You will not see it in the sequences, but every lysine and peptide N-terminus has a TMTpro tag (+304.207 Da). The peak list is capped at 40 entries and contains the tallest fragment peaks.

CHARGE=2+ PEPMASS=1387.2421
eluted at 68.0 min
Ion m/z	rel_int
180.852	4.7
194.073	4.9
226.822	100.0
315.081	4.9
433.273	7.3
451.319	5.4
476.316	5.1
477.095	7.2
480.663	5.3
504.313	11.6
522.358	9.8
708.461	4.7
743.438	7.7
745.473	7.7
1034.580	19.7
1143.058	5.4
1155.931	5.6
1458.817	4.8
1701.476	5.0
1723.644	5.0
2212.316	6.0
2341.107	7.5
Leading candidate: GAAPAAGGAAAGGMPLVDPNDSVAK 90%
Matched intensity: 31% | Protein: High-potential iron-sulfur protein (Bd1802, Q6MM43) | Species: Bdellovibrio bacteriovorus | Order not fixed by the main ion series: G1-A2, P4-A6, G7-M14, P15-D18, P19-D21, S22-V23
Peak annotations: b2+ 433.273, y1+ 451.319, a3+ 476.316, b3+ 504.313, y2+ 522.358, y4+ 708.461, b6+ 743.438, y7+ 1034.580, y11+ 1458.817

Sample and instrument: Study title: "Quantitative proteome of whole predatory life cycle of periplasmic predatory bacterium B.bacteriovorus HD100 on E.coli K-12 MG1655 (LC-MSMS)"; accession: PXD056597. The biological source of the sample is Bdellovibrio bacteriovorus HD100. The sample: strain: HD100 and K-12 MG1655; material: cell pellet; genotype: wild type; medium: Ca/HEPES buffer. Proteolytic enzyme: trypsin. These spectra were measured on Orbitrap Fusion Lumos.